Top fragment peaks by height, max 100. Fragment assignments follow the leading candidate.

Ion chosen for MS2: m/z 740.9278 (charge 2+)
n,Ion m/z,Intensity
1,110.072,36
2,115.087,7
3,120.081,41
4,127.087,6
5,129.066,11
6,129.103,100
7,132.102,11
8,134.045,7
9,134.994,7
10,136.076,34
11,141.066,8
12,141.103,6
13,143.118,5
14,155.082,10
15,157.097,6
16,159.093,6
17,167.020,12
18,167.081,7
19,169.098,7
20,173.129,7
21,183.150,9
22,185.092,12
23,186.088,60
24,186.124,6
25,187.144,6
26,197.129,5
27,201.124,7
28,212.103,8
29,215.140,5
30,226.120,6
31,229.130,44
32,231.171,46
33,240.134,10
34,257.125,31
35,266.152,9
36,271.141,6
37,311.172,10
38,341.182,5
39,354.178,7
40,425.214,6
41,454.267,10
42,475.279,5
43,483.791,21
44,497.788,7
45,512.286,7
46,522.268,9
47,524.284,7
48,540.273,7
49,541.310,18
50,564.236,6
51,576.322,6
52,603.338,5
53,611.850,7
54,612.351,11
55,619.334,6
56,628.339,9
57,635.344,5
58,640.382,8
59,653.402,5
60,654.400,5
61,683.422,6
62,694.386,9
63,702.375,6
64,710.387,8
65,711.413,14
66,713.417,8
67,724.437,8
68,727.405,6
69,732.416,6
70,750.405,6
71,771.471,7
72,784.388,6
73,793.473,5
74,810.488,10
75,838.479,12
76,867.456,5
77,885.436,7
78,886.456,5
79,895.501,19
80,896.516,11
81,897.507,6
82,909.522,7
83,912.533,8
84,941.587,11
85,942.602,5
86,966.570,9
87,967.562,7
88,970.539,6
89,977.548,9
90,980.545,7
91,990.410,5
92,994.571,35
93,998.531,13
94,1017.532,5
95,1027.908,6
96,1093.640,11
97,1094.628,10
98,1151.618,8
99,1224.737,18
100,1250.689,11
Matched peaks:
y1	132.102
y2	231.171
y8	771.471
y10	941.587
y13	1224.737
b2	129.066
b3	186.088
b4	257.125
b5	354.178
b7	540.273
b9	710.387
b10	838.479
b11	909.522
b12	980.545
b14	1151.618
b15	1250.689
b7-18	522.268
a4	229.130
a7	512.286
a10	810.488
p-17(2+)	732.416
int GAP	226.120
int NGV	271.141
int PSVG	341.182
int PSVGI	454.267
ID: AGGAPSVGIKAANGVVL (confidence 99%)
Theoretical neutral mass: 1479.8409 Da | Mass error: +0.1 ppm | Explained intensity: 32% | Protein's organism: Homo sapiens | Order taken from the database: A1-G2, S6-V7, G8-I9, N13-G14

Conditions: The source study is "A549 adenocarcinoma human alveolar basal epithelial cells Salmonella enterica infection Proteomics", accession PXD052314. Species in the dataset: Escherichia coli and Homo sapiens. The sample: strain: A549; material: cells. The peptides were measured without protease digestion. How were the spectra acquired? On Orbitrap Exploris 480, using HCD.